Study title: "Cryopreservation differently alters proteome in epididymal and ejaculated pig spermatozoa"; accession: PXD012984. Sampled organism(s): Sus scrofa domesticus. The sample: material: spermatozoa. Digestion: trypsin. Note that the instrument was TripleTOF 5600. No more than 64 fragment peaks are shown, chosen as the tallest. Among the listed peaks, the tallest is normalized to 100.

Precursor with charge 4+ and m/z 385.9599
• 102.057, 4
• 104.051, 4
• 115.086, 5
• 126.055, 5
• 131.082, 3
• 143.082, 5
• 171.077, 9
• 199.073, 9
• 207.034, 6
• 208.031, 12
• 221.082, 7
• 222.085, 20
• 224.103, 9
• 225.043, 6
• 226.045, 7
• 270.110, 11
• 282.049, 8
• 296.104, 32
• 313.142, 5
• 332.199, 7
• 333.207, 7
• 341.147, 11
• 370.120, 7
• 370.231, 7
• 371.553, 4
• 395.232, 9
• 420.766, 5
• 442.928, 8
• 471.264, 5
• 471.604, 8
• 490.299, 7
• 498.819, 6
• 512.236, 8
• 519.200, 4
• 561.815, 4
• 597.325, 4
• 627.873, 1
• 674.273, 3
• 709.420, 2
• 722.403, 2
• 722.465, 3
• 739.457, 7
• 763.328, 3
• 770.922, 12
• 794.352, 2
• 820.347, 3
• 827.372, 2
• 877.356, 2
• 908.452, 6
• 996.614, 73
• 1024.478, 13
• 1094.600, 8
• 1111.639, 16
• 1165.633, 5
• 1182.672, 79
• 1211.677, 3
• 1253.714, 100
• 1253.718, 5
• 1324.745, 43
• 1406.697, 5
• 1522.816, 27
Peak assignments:
102.06,a1
115.09,AA-CO internal
143.08,AA internal
199.07,b2-H2O
270.11,b3-H2O
341.15,b4-H2O
370.23,y6^2
471.26,y13^3
490.30,y8-NH3^2
739.46,y6
996.61,y8
1094.60,y9-NH3
1111.64,y9
1165.63,y10-NH3
1182.67,y10
1253.71,y11
1324.75,y12
Best candidate: ESAAADTRPTIRPR
Reliability: confident
Precursor error: -0.8 ppm
Share of listed intensity explained: 56%
Neutral mass: 1539.810 Da